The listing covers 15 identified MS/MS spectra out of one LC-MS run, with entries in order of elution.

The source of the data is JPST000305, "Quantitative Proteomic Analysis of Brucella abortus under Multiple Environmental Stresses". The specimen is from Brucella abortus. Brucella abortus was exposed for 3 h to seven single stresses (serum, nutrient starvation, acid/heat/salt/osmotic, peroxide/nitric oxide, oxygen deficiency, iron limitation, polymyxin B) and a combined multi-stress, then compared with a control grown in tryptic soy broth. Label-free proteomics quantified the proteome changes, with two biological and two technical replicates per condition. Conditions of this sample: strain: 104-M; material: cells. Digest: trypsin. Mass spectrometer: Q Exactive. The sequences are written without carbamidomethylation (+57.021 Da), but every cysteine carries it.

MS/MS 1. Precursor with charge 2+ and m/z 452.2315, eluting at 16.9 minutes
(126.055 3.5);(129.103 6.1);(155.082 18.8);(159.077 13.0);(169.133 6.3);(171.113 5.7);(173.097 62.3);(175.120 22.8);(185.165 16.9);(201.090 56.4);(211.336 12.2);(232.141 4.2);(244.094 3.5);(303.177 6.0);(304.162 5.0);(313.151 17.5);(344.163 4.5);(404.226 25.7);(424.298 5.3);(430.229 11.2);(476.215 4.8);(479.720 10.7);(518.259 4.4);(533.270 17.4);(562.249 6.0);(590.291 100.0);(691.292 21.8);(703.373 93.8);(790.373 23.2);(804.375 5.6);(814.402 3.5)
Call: AELGETGAR (99%)
Calculated monoisotopic mass: 902.4458 Da
Annotated peaks: y1 175.120, y3 303.177, y4 404.226, y5 533.270, y6 590.291, y7 703.373, b2 201.090, y8-H2O 814.402, int(TG) 159.077, int(LG) 171.113

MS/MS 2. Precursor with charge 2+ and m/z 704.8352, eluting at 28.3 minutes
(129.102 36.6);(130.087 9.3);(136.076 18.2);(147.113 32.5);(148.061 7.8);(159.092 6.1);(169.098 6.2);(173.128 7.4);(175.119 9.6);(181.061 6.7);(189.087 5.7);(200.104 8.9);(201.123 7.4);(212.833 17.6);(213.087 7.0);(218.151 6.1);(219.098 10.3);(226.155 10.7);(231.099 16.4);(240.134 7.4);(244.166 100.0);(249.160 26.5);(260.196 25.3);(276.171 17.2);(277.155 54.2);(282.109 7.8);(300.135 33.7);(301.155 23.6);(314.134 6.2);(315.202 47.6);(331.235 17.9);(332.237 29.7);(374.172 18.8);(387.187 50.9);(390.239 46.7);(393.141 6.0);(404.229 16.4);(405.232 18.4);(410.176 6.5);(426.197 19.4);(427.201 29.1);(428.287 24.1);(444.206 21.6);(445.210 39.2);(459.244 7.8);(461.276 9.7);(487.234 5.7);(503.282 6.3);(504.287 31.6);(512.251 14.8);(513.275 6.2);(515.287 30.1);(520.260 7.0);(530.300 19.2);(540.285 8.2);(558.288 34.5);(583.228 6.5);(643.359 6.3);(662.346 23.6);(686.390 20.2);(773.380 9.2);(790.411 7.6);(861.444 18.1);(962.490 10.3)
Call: ESTETAQFKPAAE (85%)
Calculated monoisotopic mass: 1407.6518 Da
Annotated peaks: y1 148.061, y2 219.098, y4 387.187, y5 515.287, y6 662.346, y7 790.411, y8 861.444, y9 962.490, y7-NH3 773.380, a2 189.087

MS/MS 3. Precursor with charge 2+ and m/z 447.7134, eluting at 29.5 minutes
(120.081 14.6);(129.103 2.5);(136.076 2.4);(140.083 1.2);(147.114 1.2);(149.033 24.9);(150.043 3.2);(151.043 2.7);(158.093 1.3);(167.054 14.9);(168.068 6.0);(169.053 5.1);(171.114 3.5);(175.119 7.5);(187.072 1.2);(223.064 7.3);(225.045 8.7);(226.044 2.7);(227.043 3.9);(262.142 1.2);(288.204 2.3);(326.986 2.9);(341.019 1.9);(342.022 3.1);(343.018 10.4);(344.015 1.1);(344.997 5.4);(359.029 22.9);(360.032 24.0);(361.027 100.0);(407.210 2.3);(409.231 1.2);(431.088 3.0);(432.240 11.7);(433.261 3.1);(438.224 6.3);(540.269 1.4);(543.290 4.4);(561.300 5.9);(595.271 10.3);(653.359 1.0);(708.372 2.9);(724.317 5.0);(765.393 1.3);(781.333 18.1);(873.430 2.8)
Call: LGEGMTMR (90%)
Calculated monoisotopic mass: 893.4099 Da
Annotated peaks: y1 175.119, y3 407.210, y5 595.271, y6 724.317, y7 781.333, b2 171.114, y1-NH3 158.093

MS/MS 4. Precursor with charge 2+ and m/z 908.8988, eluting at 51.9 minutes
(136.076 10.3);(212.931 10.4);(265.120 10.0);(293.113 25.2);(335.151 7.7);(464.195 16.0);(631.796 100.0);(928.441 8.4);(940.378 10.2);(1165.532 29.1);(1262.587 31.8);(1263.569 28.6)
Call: YEFDPPKFDVDECR (90%)
Calculated monoisotopic mass: 1815.7774 Da
Annotated peaks: y2 335.151, y3 464.195, y7 940.378, y9 1165.532, y10 1262.587, y10^2+ 631.796, b2 293.113, a2 265.120, immonium Y 136.076

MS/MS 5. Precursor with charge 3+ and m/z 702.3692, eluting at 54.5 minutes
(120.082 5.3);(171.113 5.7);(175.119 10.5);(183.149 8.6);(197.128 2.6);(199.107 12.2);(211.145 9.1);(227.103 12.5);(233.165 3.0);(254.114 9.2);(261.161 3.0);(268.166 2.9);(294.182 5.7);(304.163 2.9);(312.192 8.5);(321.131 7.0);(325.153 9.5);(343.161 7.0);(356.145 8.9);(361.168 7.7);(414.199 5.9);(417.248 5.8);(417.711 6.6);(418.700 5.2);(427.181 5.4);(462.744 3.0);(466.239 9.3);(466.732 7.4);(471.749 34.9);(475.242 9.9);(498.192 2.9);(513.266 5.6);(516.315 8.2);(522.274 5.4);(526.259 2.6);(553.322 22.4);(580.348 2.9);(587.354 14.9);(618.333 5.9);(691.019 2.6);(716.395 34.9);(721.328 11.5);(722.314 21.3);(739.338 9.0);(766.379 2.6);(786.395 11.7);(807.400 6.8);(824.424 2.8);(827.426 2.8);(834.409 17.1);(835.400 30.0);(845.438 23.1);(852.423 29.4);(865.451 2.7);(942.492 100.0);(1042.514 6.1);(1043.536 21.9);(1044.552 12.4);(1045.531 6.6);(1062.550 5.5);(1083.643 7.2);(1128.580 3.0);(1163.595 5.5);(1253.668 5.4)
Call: QLGSHTDIPLTPEEAVLER (99%)
Calculated monoisotopic mass: 2104.0800 Da
Annotated peaks: y1 175.119, y2 304.163, y3 417.248, y4 516.315, y5 587.354, y5^2+ 294.182, y6 716.395, y7 845.438, y8 942.492, y8^2+ 471.749, y9 1043.536, y9^2+ 522.274, y11 1253.668, b7 739.338, b8 852.423, b9^2+ 475.242, b10 1062.550, b11 1163.595, y7-H2O 827.426, y8-H2O^2+ 462.744, y9-H2O^2+ 513.266, y11-H2O^2+ 618.333, b7-H2O 721.328, b7-NH3 722.314, b7-H2O^2+ 361.168, b8-H2O 834.409, b8-NH3 835.400, b8-H2O^2+ 417.711, b9-H2O^2+ 466.239, b9-NH3^2+ 466.732, b10-H2O 1044.552, b10-NH3 1045.531, b15-H2O^2+ 786.395, a8 824.424, int(LG) 171.113, int(IP-CO) 183.149, int(TP) 199.107, int(IP) 211.145, int(PE) 227.103, int(PLT) 312.192, int(PEE) 356.145, int(PEEA) 427.181

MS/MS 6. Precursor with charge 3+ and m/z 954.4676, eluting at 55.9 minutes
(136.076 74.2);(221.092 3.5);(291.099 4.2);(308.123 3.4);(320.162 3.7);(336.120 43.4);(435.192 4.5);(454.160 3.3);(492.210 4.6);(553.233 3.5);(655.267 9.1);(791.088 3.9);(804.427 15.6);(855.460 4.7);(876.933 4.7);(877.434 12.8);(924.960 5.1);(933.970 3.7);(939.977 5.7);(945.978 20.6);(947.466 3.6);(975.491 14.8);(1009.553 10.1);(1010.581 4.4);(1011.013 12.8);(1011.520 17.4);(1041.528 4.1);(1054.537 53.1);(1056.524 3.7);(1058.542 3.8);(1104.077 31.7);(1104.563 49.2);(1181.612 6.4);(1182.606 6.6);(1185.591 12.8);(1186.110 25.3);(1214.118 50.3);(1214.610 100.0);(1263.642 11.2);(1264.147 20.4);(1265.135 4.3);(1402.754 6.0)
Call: DGYVGYVSAASLERPDGDATHMVVVPR (90%)
Calculated monoisotopic mass: 2860.3814 Da
Annotated peaks: y9 1009.553, y11 1181.612, y17^2+ 939.977, y18^2+ 975.491, y19^2+ 1011.013, y20^2+ 1054.537, y21^2+ 1104.077, y22^2+ 1185.591, y23^2+ 1214.118, y24^2+ 1263.642, b3 336.120, b4 435.192, b5 492.210, b6 655.267, a3 308.123, int(GY) 221.092, int(GYV) 320.162, immonium Y 136.076, y19^2+ isotope 1011.520, y11 isotope 1182.606, y23^2+ isotope 1214.610, y24^2+ isotope 1264.147

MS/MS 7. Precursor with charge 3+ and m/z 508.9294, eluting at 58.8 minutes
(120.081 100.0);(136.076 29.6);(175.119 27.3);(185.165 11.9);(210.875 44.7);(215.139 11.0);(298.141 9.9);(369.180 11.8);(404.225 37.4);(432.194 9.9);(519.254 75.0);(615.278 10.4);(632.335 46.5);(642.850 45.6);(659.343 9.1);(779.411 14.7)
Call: YPEAATLFIDTQR (90%)
Calculated monoisotopic mass: 1523.7620 Da
Annotated peaks: y1 175.119, y3 404.225, y4 519.254, y5 632.335, y6 779.411, b6-H2O 615.278, int(TL) 215.139, int(PEA) 298.141, int(PEAA) 369.180, immonium F 120.081, immonium Y 136.076

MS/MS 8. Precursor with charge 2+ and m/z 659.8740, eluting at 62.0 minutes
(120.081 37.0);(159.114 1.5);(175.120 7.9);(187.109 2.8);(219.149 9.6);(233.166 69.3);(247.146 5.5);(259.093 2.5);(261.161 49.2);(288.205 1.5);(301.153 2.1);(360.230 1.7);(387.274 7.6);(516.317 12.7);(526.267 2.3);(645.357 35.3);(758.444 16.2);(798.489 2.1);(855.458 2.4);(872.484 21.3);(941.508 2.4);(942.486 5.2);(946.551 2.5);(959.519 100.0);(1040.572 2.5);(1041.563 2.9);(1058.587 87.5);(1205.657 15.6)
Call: IFVSNIEEVIR (99%)
Calculated monoisotopic mass: 1317.7293 Da
Annotated peaks: y1 175.120, y2 288.205, y3 387.274, y4 516.317, y5 645.357, y6 758.444, y7 872.484, y8 959.519, y9 1058.587, y10 1205.657, b2 261.161, b3 360.230, y7-NH3 855.458, y8-H2O 941.508, y8-NH3 942.486, y9-H2O 1040.572, y9-NH3 1041.563, a2 233.166, int(VS-CO) 159.114, int(VS) 187.109, int(FV-CO) 219.149, int(FV) 247.146, int(EE) 259.093, int(VSN) 301.153, immonium F 120.081

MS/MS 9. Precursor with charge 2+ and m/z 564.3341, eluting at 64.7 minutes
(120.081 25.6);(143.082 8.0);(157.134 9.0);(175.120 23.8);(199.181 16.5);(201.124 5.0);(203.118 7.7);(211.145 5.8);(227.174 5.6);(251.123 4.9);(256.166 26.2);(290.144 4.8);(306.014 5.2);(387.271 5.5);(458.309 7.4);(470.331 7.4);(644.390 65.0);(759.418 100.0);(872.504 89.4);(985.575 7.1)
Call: AAIIDWALVR (99%)
Calculated monoisotopic mass: 1126.6499 Da
Annotated peaks: y1 175.120, y3 387.271, y4 458.309, y5 644.390, y6 759.418, y7 872.504, b2 143.082, b3 256.166, int(II-CO) 199.181, int(II) 227.174

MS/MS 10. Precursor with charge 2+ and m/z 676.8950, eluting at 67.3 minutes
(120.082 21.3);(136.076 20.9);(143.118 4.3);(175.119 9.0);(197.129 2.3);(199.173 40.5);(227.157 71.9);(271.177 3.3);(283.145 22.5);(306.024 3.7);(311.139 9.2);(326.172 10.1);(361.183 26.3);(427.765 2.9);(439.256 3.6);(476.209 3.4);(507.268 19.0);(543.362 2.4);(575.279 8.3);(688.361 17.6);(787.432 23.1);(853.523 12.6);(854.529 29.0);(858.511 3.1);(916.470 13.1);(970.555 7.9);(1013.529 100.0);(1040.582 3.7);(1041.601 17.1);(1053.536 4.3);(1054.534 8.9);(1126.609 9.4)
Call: LLIPEVLVDGER (99%)
Calculated monoisotopic mass: 1351.7711 Da
Annotated peaks: y1 175.119, y3 361.183, y4 476.209, y5 575.279, y6 688.361, y7 787.432, y8 916.470, y9 1013.529, y9^2+ 507.268, y10 1126.609, int(PEV) 326.172, int(IPEV) 439.256

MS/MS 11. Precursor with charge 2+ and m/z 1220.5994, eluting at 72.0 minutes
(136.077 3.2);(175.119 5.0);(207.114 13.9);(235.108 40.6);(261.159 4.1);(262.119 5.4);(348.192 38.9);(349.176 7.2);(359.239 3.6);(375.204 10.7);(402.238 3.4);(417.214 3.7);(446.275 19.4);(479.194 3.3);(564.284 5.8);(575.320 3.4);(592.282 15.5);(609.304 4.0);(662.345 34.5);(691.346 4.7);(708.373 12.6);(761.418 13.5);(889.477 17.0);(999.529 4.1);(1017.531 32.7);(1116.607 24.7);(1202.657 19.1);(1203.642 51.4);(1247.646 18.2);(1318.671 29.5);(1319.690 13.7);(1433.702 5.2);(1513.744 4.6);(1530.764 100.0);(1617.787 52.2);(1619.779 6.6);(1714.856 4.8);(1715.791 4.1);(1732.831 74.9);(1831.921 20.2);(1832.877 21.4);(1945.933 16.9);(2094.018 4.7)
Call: AYLFNVDSPDAMVQQVSESAIR (99%)
Calculated monoisotopic mass: 2439.1740 Da
Annotated peaks: y1 175.119, y3 359.239, y4 446.275, y5 575.320, y6 662.345, y7 761.418, y8 889.477, y9 1017.531, y10 1116.607, y11 1247.646, y12 1318.671, y13 1433.702, y14 1530.764, y15 1617.787, y16 1732.831, y17 1831.921, y18 1945.933, b2 235.108, b3 348.192, b5 609.304, b6 708.373, y9-H2O 999.529, y14-NH3 1513.744, y16-NH3 1715.791, b5-NH3 592.282, b6-NH3 691.346, a2 207.114, int(LF) 261.159, int(FN) 262.119, int(LFN) 375.204, immonium Y 136.077

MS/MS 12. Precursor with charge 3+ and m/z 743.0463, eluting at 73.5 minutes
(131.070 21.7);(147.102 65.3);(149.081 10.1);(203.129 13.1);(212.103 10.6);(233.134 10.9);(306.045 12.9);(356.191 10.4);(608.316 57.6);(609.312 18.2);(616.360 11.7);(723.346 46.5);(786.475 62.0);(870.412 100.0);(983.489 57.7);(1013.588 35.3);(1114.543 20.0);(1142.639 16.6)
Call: TTGTVGIQLNQMLFDGFQTR (90%)
Calculated monoisotopic mass: 2226.1103 Da
Annotated peaks: y5 608.316, y6 723.346, y7 870.412, y8 983.489, y9 1114.543, int(QLN) 356.191

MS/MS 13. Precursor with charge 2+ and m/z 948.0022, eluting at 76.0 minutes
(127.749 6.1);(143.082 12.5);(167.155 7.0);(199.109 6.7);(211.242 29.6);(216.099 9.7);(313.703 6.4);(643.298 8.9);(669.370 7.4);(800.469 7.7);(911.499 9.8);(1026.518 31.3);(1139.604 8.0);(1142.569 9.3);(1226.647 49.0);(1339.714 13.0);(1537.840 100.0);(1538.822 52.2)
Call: AASQPTLSIDELYLAFR (99%)
Calculated monoisotopic mass: 1893.9836 Da
Annotated peaks: y7 911.499, y8 1026.518, y9 1139.604, y11 1339.714, y13 1537.840, b2 143.082, b7 669.370, b12 1226.647, int(PT) 199.109, int(SQ) 216.099

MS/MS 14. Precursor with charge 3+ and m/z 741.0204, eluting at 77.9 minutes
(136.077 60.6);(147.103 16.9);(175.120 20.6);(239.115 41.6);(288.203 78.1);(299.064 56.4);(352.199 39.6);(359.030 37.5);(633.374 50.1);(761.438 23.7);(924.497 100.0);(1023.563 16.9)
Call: GLYNDGEFGNMVYQTLMLR (90%)
Calculated monoisotopic mass: 2220.0344 Da
Annotated peaks: y1 175.120, y2 288.203, y5 633.374, y6 761.438, y7 924.497, y8 1023.563, immonium Y 136.077

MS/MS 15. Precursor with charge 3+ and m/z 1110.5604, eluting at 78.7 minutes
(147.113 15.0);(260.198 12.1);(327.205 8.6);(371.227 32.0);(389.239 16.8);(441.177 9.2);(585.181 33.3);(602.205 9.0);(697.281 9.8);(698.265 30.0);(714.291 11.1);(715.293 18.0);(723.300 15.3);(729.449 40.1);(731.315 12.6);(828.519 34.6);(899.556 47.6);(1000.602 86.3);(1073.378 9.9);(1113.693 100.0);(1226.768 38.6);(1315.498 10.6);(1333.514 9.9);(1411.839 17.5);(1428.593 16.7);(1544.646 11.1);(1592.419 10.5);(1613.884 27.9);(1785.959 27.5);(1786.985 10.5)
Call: QEDNDICNTQNIVTADSGQLLTAVNLIEIK (90%)
Calculated monoisotopic mass: 3328.6457 Da
Annotated peaks: y1 147.113, y2 260.198, y3 389.239, y6 729.449, y7 828.519, y8 899.556, y9 1000.602, y10 1113.693, y11 1226.768, y13 1411.839, b5 602.205, b6 715.293, b13 1544.646, y3-H2O 371.227, b5-NH3 585.181, b6-H2O 697.281, b6-NH3 698.265, b9-NH3 1073.378, b11-NH3 1315.498, int(NIV) 327.205